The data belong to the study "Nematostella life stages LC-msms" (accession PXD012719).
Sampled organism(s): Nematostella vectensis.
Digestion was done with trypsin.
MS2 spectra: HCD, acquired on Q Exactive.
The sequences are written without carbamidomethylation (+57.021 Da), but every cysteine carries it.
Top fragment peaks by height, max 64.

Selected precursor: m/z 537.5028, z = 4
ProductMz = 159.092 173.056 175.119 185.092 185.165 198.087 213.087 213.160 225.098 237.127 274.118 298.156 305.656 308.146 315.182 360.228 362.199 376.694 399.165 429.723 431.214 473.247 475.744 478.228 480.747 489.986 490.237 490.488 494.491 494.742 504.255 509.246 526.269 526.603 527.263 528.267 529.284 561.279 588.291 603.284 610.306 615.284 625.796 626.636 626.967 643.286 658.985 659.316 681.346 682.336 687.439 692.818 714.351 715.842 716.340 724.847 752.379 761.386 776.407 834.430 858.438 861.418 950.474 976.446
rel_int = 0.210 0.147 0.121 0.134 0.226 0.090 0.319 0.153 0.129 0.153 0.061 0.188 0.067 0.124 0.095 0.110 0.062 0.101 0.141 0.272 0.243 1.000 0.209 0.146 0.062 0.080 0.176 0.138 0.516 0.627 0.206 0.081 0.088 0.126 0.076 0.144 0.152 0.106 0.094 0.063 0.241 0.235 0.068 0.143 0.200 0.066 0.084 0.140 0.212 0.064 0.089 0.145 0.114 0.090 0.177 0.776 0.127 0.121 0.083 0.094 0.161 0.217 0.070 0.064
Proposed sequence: GDPDWKPTENGPTAAHPNSR
Reliability: 0.99
Molecular formula: C91H135N29O32
Precursor mass error: -0.3 ppm
Share of listed intensity explained: 62%
Bond coverage: 14 of 19
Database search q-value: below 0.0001
Protein: phosphoenolpyruvate carboxykinase (GTP) (NEMVEDRAFT_v1g166166, A7S416)
Neutral mass: 2145.982 Da
Matched peaks:
| m/z | ion |
|---|---|
| 159.092 | immonium W |
| 173.056 | b2 |
| 175.119 | y1 |
| 185.092 | int. DP-CO |
| 213.087 | int. DP |
| 237.127 | y4++ |
| 305.656 | y5++ |
| 315.182 | int. WK |
| 376.694 | y7++ |
| 399.165 | int. PDW |
| 473.247 | y4 |
| 475.744 | y9++ |
| 494.491 | y18++++ |
| 494.742 | y18++++ isotope |
| 504.255 | y10++ |
| 526.269 | y15+++ |
| 526.603 | y15+++ isotope |
| 527.263 | int. PDWK |
| 561.279 | y11++ |
| 588.291 | y16+++ |
| 610.306 | y5 |
| 625.796 | y12++ |
| 626.636 | y17+++ |
| 626.967 | y17+++ isotope |
| 658.985 | y18+++ |
| 659.316 | y18+++ isotope |
| 681.346 | y6 |
| 715.842 | y14-H2O++ |
| 716.340 | y14-NH3++ |
| 724.847 | y14++ |
| 752.379 | y7 |
| 950.474 | y9 |